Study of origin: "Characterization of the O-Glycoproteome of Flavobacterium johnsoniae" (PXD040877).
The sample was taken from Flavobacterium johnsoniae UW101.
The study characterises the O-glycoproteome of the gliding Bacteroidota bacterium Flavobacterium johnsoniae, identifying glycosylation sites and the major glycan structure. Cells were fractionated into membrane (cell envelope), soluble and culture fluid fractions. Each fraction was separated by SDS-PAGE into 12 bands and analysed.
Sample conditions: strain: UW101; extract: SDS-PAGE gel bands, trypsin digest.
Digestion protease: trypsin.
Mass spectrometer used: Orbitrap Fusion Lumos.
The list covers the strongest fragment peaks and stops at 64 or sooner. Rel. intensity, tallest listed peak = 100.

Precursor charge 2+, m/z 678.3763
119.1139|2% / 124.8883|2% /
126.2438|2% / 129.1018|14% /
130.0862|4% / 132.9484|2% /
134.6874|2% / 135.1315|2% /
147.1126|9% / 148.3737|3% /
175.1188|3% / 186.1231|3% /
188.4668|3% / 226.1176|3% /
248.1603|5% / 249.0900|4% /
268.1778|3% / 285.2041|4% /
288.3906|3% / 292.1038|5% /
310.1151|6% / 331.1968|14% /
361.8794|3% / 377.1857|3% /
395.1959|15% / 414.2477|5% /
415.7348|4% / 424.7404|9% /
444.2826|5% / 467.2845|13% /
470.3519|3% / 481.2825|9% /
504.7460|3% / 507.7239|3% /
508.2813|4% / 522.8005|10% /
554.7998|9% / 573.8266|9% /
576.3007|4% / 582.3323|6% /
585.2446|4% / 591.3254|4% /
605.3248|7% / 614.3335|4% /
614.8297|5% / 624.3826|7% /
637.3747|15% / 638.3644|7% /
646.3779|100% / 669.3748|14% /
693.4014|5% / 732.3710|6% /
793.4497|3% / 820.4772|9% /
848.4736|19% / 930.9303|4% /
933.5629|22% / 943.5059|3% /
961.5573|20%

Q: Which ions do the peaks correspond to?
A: {"y(1) +K": 147.1126, "y(2) +T": 248.1603, "y(3) +M[Oxidation]": 395.1959, "y(4) +I": 508.2813, "y(6) +SH": 732.3710, "y(10)^2": 614.3335, "b(2) +KR": 285.2041, "b(3) +E": 414.2477, "b(5) +PI": 624.3826, "b(7) +SH": 848.4736, "b(7)^2": 424.7404, "b(8) +I": 961.5573, "b(8)^2": 481.2825, "b(9)^2 +M[Oxidation]": 554.7998, "b(10)^2 +T": 605.3248, "y(1)-H2O": 129.1018, "y(1)-NH3": 130.0862, "y(3)-CH4SO": 331.1968, "y(3)-H2O": 377.1857, "y(4)-CH4SO": 444.2826, "y(10)-CH4SO^2": 582.3323, "b(2)-NH3": 268.1778, "b(6)-H2O": 693.4014, "b(7)-H2O^2": 415.7348, "a(7)": 820.4772, "a(8)": 933.5629, "prec-CH4SO^2": 646.3779, "prec-H2O^2": 669.3748, "y(10)^2 M+1": 614.8297}

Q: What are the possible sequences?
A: KREPISHIM[Oxidation]TK (99%)

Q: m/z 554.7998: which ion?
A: At m/z 554.7998: b(9)^2, corresponding to the first 9 residues (KREPISHIM), charge 2+.

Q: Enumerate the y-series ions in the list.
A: y1, y2, y3, y4, y6 and y10.

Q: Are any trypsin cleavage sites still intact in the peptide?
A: Yes, 2; the enzyme did not cut after K1 and R2.

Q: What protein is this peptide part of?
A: CBS domain containing protein (Fjoh_1068, A5FL09), residues 3 to 13.